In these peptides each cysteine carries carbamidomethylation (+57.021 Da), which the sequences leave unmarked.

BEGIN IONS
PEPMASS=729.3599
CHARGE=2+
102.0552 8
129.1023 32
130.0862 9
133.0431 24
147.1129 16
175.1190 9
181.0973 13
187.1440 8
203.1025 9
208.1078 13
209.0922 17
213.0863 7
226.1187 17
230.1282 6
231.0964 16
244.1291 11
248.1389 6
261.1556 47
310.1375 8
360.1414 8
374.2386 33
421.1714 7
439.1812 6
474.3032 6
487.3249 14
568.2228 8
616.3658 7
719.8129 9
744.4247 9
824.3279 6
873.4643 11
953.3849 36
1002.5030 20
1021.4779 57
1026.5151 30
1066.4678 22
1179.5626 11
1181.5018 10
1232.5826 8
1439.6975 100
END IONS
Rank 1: QPTEEEQEILNK, probability 0.99
Precursor mass error: +0.5 ppm
Bond coverage: 9 of 11
Protein match: 40S ribosomal protein S8 (NEMVEDRAFT_v1g195152, A7T0C1)
Residues: 128-139
Residues whose order the peaks leave open: Q1-P2, T3-E4
Ion assignments:
imm(E)	102.0552
y1-H2O	129.1023
y1-NH3	130.0862
y1	147.1129
TE-CO internal	203.1025
b2-H2O	208.1078
b2-NH3	209.0922
TE-H2O internal	213.0863
b2	226.1187
TE internal	231.0964
y2-NH3	244.1291
y2	261.1556
b3-NH3	310.1375
TEE internal	360.1414
y3	374.2386
b4-NH3	439.1812
y4	487.3249
b5-NH3	568.2228
y5	616.3658
y6	744.4247
y7	873.4643
b8-H2O	953.3849
y8	1002.5030
b9-H2O	1066.4678
b10-H2O	1179.5626

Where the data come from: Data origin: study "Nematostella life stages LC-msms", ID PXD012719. Sample source (organism): Nematostella vectensis. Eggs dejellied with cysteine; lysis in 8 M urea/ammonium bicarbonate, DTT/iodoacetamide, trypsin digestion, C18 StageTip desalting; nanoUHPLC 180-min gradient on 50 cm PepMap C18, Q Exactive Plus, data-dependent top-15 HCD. The proteins were cleaved with trypsin. Where isotope peaks gave a fragment's charge, it was converted to its singly charged m/z.